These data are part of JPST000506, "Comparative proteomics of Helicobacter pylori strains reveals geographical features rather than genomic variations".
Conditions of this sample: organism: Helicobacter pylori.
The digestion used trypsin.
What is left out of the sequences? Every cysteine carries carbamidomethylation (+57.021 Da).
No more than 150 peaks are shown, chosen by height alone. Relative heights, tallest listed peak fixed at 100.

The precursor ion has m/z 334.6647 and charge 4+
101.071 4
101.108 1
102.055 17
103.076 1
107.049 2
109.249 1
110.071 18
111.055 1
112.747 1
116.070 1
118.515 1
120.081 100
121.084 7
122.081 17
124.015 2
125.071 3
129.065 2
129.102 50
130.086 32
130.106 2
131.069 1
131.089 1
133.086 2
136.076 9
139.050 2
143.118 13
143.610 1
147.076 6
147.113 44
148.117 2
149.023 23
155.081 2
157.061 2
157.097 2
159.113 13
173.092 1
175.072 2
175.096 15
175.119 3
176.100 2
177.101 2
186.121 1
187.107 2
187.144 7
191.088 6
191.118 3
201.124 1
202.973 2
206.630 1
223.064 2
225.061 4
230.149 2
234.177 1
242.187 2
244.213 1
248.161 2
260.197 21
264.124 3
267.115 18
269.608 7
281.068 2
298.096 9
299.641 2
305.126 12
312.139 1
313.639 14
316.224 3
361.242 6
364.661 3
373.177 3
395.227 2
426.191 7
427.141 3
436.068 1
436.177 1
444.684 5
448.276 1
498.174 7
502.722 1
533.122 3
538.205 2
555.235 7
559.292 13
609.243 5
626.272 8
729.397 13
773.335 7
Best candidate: KCHEAFDSTLK
Match probability: 99%
Mods: only the fixed ones
Mass error: +0.6 ppm
Matched intensity: 62%
Cleavages seen: 8 of 10
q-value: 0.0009
Labelled peaks: 101.108 a1 | 102.055 immonium E | 110.071 immonium H | 120.081 immonium F | 121.084 immonium F 13C | 129.102 y1-H2O | 130.086 y1-NH3 | 130.106 y1-H2O 13C | 131.089 y1-NH3 13C | 147.113 y1 | 148.117 y1 13C | 242.187 y2-H2O | 260.197 y2 | 269.608 b4-NH3²⁺ | 298.096 internal CH | 305.126 b5-NH3²⁺ | 313.639 b5²⁺ | 361.242 y3 | 426.191 b3 | 427.141 internal CHE | 436.177 b7-NH3²⁺ | 444.684 b7²⁺ | 448.276 y4 | 498.174 internal CHEA | 538.205 b4-NH3 | 555.235 b4 | 609.243 b5-NH3 | 626.272 b5 | 773.335 b6